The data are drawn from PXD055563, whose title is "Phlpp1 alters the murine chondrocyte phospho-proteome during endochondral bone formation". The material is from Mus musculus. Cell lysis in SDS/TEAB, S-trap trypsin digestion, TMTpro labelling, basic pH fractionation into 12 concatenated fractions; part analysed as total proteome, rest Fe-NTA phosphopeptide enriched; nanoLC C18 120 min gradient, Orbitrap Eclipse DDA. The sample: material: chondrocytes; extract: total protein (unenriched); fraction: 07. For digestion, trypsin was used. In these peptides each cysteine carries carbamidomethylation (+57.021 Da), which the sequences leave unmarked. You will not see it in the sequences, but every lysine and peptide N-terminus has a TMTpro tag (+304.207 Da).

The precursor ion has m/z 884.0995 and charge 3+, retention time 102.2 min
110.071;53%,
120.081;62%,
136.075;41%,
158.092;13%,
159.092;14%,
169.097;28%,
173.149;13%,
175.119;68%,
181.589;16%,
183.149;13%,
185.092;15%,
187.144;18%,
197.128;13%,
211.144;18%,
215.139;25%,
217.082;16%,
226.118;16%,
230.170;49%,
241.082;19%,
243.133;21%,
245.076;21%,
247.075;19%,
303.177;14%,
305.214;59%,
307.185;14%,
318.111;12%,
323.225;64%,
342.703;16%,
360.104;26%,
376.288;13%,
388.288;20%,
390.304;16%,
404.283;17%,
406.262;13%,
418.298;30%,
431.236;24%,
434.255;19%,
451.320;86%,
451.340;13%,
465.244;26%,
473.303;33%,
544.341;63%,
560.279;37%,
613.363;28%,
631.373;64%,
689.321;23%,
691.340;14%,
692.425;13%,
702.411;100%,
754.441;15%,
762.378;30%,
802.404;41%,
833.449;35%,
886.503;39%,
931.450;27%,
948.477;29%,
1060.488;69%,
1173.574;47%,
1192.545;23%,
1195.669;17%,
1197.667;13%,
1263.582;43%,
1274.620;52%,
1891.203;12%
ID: PAASAMDEDALTLEELEEQQR
Assignment confidence: confident, 99%
Other candidates: none
Modified residues: only the fixed ones
Chemical formula: C104[13C]7H181N27[15N]2O43S
Monoisotopic mass: 2649.2764 Da
Backbone bonds with an ion: 18 of 20
Source protein: Zinc finger CCHC domain-containing protein 8 (Zcchc8, Q9CYA6)
Residues: 508-528
Species: Mus musculus
Order not fixed by the main ion series: P1-A2, E8-D9
Fragment matches: y1-NH3 at 158.092 | y1 at 175.119 | LT-CO internal at 187.144 | LT-H2O internal at 197.128 | LT internal at 215.139 | DE-CO internal at 217.082 | LE internal at 243.133 | DE internal at 245.076 | MD internal at 247.075 | y2 at 303.177 | tag ion at 305.214 | AMD internal at 318.111 | DED internal at 360.104 | y3 at 431.236 | b2 at 473.303 | b3 at 544.341 | y4 at 560.279 | b4-H2O at 613.363 | b4 at 631.373 | y5 at 689.321 | b5 at 702.411 | y6 at 802.404 | b6 at 833.449 | y7 at 931.450 | b7 at 948.477 | y8 at 1060.488 | y9 at 1173.574 | b9 at 1192.545 | b10 at 1263.582 | y10 at 1274.620